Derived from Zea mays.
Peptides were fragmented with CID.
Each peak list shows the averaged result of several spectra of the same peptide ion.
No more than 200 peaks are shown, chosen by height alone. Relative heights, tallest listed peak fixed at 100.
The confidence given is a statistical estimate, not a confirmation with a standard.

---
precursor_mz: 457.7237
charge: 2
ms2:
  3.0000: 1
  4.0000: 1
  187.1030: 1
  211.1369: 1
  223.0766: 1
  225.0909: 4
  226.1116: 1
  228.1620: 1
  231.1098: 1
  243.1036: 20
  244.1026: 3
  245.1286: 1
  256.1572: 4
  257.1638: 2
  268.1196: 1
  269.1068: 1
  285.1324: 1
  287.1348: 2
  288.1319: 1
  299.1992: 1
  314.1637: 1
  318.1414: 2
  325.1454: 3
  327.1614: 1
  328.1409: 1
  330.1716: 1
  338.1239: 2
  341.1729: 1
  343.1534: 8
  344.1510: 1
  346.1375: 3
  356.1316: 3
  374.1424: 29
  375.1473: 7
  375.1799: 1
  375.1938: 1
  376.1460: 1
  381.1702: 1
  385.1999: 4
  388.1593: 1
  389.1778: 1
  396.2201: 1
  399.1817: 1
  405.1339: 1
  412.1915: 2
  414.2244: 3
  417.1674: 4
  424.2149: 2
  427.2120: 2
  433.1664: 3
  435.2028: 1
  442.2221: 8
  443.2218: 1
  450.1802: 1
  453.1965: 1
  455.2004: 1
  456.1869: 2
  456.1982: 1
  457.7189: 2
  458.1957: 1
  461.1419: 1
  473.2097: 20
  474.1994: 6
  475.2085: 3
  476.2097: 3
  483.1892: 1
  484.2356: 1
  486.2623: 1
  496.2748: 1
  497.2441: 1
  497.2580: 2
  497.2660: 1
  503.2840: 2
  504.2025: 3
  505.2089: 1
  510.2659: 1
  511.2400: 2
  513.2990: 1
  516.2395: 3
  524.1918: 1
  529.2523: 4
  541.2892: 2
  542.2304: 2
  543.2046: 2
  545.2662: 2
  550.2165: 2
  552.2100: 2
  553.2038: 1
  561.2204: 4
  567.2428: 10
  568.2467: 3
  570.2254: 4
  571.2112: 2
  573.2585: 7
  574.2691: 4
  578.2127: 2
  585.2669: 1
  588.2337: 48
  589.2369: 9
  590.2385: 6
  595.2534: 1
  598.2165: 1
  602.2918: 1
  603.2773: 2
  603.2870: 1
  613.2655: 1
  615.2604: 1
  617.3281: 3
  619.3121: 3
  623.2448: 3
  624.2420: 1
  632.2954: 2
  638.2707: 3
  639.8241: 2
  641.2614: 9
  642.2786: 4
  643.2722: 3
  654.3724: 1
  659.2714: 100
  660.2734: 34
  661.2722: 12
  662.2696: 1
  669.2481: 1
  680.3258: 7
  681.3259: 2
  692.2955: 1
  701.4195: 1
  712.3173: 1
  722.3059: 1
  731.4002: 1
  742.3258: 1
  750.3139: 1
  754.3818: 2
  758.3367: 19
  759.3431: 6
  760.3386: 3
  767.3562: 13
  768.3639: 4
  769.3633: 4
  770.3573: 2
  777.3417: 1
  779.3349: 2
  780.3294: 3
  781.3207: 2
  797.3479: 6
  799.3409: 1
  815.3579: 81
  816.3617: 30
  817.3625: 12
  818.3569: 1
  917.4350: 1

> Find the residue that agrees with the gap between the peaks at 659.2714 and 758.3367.
The gap comes to 99.0653. The residue that fits is valine (V), residue mass 99.0684.

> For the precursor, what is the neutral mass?
913.433 Da, found by subtracting 1.00728 from the m/z and multiplying the difference by 2.

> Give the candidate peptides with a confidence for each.
* VGVADVMSH | 0.99

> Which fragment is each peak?
243.1036 y2+, 374.1424 y3+, 473.2097 y4+, 588.2337 y5+, 659.2714 y6+, 758.3367 y7+, 815.3579 y8+, 442.2221 b5+, 541.2892 b6+, 225.0909 y2-H2O+, 356.1316 y3-H2O+, 455.2004 y4-H2O+, 570.2254 y5-H2O+, 641.2614 y6-H2O+, 797.3479 y8-H2O+, 399.1817 y8-H2O++, 424.2149 b5-H2O+, 414.2244 a5+, 513.2990 a6+, 457.7189 p++, 231.1098 internal-VM, 318.1414 internal-VMS, 343.1534 internal-GVAD, 346.1375 internal-DVM, 385.1999 internal-VADV, 417.1674 internal-ADVM, 433.1664 internal-DVMS, 244.1026 y2+ isotope, 344.1510 internal-GVAD isotope, 375.1473 y3+ isotope, 376.1460 y3+ 2nd isotope, 443.2218 b5+ isotope, 589.2369 y5+ isotope, 590.2385 y5+ 2nd isotope, 660.2734 y6+ isotope, 661.2722 y6+ 2nd isotope, 662.2696 y6+ 3rd isotope, 759.3431 y7+ isotope, 760.3386 y7+ 2nd isotope, 816.3617 y8+ isotope, 817.3625 y8+ 2nd isotope, 818.3569 y8+ 3rd isotope

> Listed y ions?
y2, y3, y4, y5, y6, y7 and y8.

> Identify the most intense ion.
It is y6+ at m/z 659.2714: the last 6 residues (ADVMSH), charge 1+.

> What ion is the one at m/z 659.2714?
The peak at m/z 659.2714 belongs to y6+, i.e. the last 6 residues (ADVMSH), charge 1+.

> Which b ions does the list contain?
b5 and b6.